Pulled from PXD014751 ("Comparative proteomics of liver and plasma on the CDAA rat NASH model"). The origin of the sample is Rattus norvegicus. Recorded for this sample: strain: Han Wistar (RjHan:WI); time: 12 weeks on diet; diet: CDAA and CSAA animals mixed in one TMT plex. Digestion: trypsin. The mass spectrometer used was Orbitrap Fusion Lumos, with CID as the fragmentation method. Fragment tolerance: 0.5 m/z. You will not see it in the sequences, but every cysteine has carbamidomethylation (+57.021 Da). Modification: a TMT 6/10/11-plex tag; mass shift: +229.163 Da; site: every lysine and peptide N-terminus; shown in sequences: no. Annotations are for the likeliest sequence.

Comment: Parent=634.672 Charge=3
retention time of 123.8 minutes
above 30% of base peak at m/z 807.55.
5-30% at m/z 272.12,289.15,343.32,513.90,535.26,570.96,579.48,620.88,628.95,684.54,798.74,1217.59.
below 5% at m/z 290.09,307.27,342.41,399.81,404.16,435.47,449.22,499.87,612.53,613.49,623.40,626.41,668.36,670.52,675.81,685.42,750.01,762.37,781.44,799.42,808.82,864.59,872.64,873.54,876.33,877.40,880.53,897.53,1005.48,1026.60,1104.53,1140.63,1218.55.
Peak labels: 272.12 is y2-NH3; 289.15 is y2; 343.32 is b1 or b4++; 399.81 is b5++; 449.22 is b6++; 513.90 is b7++; 535.26 is y4; 570.96 is b8++; 628.95 is p-H2O+++; 684.54 is b10++; 685.42 is b4; 750.01 is b11++; 807.55 is b12++; 864.59 is b13++; 876.33 is y7; 877.40 is y7 isotope; 897.53 is b6; 1005.48 is y8; 1026.60 is b7; 1104.53 is y9; 1140.63 is b8; 1217.59 is y10; 1218.55 is y10 isotope
Best hit: IRADIVENQVMDNR [99%]
Modified residues: only the fixed ones
Explained intensity: 81%
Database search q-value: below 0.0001
Measured neutral mass: 1900.994 Da
Order not shown by the fragments: I1-D4, Q9-V10